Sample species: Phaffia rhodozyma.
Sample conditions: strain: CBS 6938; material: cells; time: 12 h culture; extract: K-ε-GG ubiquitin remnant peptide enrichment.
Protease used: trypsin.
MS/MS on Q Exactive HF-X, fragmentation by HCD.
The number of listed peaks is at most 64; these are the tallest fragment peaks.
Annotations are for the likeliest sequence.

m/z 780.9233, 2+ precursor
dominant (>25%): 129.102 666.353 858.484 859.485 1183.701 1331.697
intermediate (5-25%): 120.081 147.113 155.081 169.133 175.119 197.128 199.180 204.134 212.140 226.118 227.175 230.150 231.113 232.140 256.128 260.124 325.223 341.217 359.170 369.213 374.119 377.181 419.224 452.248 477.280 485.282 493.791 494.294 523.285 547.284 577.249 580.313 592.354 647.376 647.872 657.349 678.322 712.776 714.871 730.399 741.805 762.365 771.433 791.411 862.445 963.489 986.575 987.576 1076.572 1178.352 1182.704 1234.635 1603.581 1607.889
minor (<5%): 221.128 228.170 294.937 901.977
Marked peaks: y1 (147.113), y2 (204.134), y5 (419.224), y7 (547.284), y8 (678.322), y9 (791.411), y10 (862.445), y11 (963.489), y12 (1076.572), y14 (1234.635), y15 (1331.697), y15^2 (666.353), y16^2 (730.399), b2 (230.150), y1-18 (129.102), y13-18^2 (580.313), y15-18^2 (657.349), b2-18 (212.140), internal PGT (256.128), internal PGTL (369.213)
Top hit: TKPGTLTALMGASGAGK
Conf.: high, 99%
Modified residues: none | Theoretical neutral mass: 1559.8341 Da | Precursor error: -1.3 ppm | Intensity explained: 49% | Bond coverage: 12 of 16 | Organism: Phaffia rhodozyma | Order not fixed by the main ion series: G4-T5, G11-A12, S13-A15